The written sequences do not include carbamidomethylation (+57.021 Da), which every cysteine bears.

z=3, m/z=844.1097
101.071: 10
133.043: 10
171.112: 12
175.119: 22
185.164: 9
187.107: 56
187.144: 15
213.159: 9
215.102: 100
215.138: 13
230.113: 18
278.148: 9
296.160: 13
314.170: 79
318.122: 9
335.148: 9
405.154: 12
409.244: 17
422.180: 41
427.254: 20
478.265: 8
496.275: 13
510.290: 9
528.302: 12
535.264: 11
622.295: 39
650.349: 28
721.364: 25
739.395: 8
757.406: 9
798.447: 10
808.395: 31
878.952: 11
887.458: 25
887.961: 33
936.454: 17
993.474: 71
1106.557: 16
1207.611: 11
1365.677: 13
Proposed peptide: DVVLTQTPPTLSATIGQSVSISCR [firm]
PTMs: only the fixed ones
Mass error: -1.4 ppm
Share of listed intensity explained: 94%
Bonds covered: 17 of 23
Measured neutral mass: 2529.307 Da
Peptide ends: one end was not made by the enzyme
Matched peaks:
101.071: 10 "imm Q"
133.043: 10 "imm C(cam)"
171.112: 12 "internal IG"
175.119: 22 "y(1)"
185.164: 9 "internal VL-CO"
187.107: 56 "a(2)"
187.144: 15 "internal LT-CO"
213.159: 9 "internal VL"
215.102: 100 "b(2)"
215.138: 13 "internal LT"
230.113: 18 "internal TQ"
278.148: 9 "?"
296.160: 13 "b(3)-H2O"
314.170: 79 "b(3)"
318.122: 9 "y(2)-NH3"
335.148: 9 "y(2)"
405.154: 12 "y(3)-NH3"
409.244: 17 "b(4)-H2O"
422.180: 41 "y(3)"
427.254: 20 "b(4)"
478.265: 8 "?"
496.275: 13 "internal PPTLS"
510.290: 9 "b(5)-H2O"
528.302: 12 "b(5)"
535.264: 11 "y(4)"
622.295: 39 "y(5)"
650.349: 28 "?"
721.364: 25 "y(6)"
739.395: 8 "b(7)-H2O"
757.406: 9 "b(7)"
798.447: 10 "?"
808.395: 31 "y(7)"
878.952: 11 "y(17)-NH3²⁺"
887.458: 25 "y(17)²⁺"
887.961: 33 "y(17)²⁺ iso1"
936.454: 17 "y(8)"
993.474: 71 "y(9)"
1106.557: 16 "y(10)"
1207.611: 11 "y(11)"
1365.677: 13 "y(13)"

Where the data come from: Organism of origin: Rattus norvegicus. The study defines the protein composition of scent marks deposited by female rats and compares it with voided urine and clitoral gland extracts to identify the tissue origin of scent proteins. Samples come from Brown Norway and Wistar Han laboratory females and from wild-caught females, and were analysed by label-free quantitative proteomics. Scent marks, urine or clitoral gland extracts diluted in 25 mM ammonium bicarbonate, in-solution trypsin digestion; nanoLC C18 (50 cm) 3-40% acetonitrile gradient, Q Exactive or Q Exactive HF, DDA top-10 HCD, label-free quantification. Sample details: method: nanoLC-MS/MS, data-dependent acquisition, label-free. The peptides result from digestion with trypsin.